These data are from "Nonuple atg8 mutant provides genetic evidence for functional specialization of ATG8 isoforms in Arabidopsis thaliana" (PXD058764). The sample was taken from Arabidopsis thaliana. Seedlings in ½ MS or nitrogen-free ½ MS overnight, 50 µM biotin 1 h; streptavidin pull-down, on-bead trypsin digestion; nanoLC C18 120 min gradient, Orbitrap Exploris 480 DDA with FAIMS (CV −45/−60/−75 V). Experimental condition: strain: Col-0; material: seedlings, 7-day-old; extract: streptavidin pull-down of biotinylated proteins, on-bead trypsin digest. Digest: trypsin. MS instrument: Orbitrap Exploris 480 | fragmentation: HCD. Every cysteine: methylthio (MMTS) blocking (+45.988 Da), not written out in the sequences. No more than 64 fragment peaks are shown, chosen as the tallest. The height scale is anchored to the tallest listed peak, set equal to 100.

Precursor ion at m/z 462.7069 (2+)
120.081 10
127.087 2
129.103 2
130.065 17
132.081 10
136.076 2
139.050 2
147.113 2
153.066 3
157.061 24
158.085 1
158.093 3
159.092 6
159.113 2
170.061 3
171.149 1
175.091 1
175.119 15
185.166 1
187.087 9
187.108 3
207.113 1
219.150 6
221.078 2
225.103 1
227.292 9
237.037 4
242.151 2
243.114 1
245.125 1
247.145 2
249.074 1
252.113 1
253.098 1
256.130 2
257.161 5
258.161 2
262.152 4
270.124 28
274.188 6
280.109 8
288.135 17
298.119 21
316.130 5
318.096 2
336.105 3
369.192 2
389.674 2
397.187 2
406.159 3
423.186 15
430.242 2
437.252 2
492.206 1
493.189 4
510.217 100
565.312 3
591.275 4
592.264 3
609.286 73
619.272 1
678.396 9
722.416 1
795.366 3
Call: EWVSCVR (0.99)
Elemental formula: C39H61N11O11S2; Monoisotopic mass: 923.3993 Da; Precursor error: -0.1 ppm; Intensity explained: 63%; Residues whose order the peaks leave open: none
Peak identities:
175.119  y1
274.188  y2
423.186  y3
510.217  y4
609.286  y5
795.366  y6
316.130  b2
158.093  y1-NH3
257.161  y2-NH3
406.159  y3-NH3
492.206  y4-H2O
493.189  y4-NH3
591.275  y5-H2O
592.264  y5-NH3
389.674  y6-NH3²⁺
298.119  b2-H2O
397.187  b3-H2O
288.135  a2
159.113  internal VS-CO
187.108  internal VS
221.078  internal CV-CO
237.037  internal SC
249.074  internal CV
318.096  internal VSC-H2O
336.105  internal VSC
159.092  Imm-W